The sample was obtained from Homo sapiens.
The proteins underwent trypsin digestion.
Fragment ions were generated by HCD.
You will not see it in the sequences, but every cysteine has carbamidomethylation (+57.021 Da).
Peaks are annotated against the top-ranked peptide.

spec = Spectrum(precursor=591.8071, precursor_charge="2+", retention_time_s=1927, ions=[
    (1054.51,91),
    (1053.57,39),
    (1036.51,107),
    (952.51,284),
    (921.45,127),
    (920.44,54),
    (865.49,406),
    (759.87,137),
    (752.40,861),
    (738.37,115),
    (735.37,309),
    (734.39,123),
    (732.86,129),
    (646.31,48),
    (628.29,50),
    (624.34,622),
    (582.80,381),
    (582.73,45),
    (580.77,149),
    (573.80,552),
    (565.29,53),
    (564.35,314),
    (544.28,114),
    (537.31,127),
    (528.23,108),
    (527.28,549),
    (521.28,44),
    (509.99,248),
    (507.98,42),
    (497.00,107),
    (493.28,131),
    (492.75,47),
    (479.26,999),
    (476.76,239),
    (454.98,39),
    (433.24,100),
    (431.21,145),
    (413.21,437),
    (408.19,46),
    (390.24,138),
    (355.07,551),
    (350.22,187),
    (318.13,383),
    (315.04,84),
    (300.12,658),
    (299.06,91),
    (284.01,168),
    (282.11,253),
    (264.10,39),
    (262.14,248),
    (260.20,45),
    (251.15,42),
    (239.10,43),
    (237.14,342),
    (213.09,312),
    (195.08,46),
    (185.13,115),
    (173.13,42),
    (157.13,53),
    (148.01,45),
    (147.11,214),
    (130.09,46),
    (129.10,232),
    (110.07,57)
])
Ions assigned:
752.40	y6
300.12	b3-H2O
624.34	y5
527.28	y9 2+
413.21	b4-H2O
865.49	y7
318.13	b3
582.80	precursor-H2O 2+
213.09	b2-H2O
735.37	y6-NH3
952.51	y8
262.14	y2
476.76	y8 2+
129.10	y1-H2O
147.11	y1
431.21	b4
390.24	y3
537.31	y4
734.39	y6-H2O
1036.51	b9
433.24	y7 2+
628.29	b6-H2O
646.31	b6
130.09	y1-NH3
1053.57	y9
Possible identities:
#1 [Acetyl]-STSIQSFKDK (confidence 0.99)
PTMs: acetylation on the N-terminus; Elemental formula: C51H83N13O19; Calculated mass: 1181.5928 Da; Protein match: Plastin-3 (PLS3, P13797); Location: 538-547; Taxon: Homo sapiens; Stretches of unproven order: none